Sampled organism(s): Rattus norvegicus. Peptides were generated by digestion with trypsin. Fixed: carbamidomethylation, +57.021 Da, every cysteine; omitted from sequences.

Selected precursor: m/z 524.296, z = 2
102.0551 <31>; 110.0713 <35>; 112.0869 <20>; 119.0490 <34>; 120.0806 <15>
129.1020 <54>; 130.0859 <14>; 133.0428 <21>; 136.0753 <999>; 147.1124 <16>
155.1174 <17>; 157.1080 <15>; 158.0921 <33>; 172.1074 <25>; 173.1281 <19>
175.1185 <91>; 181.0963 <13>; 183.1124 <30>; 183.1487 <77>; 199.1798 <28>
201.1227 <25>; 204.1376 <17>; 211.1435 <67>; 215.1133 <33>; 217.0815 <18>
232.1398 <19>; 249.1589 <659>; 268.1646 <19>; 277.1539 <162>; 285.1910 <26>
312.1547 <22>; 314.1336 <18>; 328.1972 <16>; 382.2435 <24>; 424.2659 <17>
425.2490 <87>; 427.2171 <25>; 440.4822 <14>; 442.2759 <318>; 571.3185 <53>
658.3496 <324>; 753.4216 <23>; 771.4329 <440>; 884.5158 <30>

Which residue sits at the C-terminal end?
Arginine, i.e. R.

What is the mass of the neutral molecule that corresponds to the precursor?
Applying (m/z − 1.00728) × 2 yields 1046.577 Da.

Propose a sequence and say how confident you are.
  YIISEPLGR: 0.99

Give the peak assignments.
imm. E (102.0551) | imm. R-NH3 (112.0869) | imm. Y (136.0753) | y1-H2O (157.1080) | y1-NH3 (158.0921) | int(IS-CO) (173.1281) | y1 (175.1185) | int(IS-H2O) (183.1124) | int(PL-CO) (183.1487) | int(IS) (201.1227) | int(PL) (211.1435) | y2-NH3 (215.1133) | int(SE) (217.0815) | y2 (232.1398) | a2 (249.1589) | int(PLG) (268.1646) | b2 (277.1539) | int(SEP) (314.1336) | y3-NH3 (328.1972) | y4-H2O (424.2659) | y4-NH3 (425.2490) | int(ISEP) (427.2171) | y4 (442.2759) | y5 (571.3185) | y6 (658.3496) | y7-H2O (753.4216) | y7 (771.4329) | y8 (884.5158)

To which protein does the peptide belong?
Deoxyribonuclease-1 (Dnase1, P21704), residues 87 to 95.

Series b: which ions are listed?
b2.

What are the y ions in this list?
y1, y2, y4, y5, y6, y7 and y8.

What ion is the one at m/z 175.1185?
m/z 175.1185 is assigned as y1, that is, the last residue (R), charge 1+.